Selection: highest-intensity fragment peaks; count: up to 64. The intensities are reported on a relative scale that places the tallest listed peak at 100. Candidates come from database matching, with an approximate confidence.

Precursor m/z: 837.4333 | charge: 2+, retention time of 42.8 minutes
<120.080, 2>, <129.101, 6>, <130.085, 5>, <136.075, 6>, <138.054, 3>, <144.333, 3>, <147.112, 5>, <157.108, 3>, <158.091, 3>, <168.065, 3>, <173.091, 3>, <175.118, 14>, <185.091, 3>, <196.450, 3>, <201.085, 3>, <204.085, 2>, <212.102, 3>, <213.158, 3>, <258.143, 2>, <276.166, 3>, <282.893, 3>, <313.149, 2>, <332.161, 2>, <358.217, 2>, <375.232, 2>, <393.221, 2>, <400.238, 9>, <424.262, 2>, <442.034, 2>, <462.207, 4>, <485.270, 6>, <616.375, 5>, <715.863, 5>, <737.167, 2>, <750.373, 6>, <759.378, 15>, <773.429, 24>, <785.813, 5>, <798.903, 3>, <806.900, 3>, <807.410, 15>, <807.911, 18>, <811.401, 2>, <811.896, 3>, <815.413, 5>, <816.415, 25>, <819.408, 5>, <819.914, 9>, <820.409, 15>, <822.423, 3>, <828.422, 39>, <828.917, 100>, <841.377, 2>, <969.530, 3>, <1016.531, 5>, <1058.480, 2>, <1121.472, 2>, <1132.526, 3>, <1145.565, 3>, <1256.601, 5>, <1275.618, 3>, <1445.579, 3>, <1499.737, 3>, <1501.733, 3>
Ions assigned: 175.12 y1 +R, 616.38 y6, 1016.53 y10, 1145.57 y11 +E, 715.86 y13^2 +RE, 759.38 y14^2 +S, 400.24 b3 +RSR, 1058.48 b9, 1499.74 b14, 750.37 b14^2, 157.11 y1-H2O, 158.09 y1-NH3, 1256.60 y12-H2O, 841.38 b7-NH3, 828.42 precursor-H2O^2, 828.92 precursor-NH3^2, 173.09 internal TA, 201.09 internal EA
Ranked matches:
1) RSREEAEAEVTALGR: 0.99
Modified residues: none
Formula: C67H116N24O26
Calculated monoisotopic mass: 1672.8493 Da
Error: +1.7 ppm
Bond coverage: 7 of 14
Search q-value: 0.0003
Precursor neutral mass: 1672.852 Da
Residues the ladder does not order: A6-E9, V10-G14

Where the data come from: Origin (species): Sparus aurata. Experimental condition: material: skin mucus; treatment: hypoxia. The sample was digested using trypsin. Note that the instrument was Q Exactive.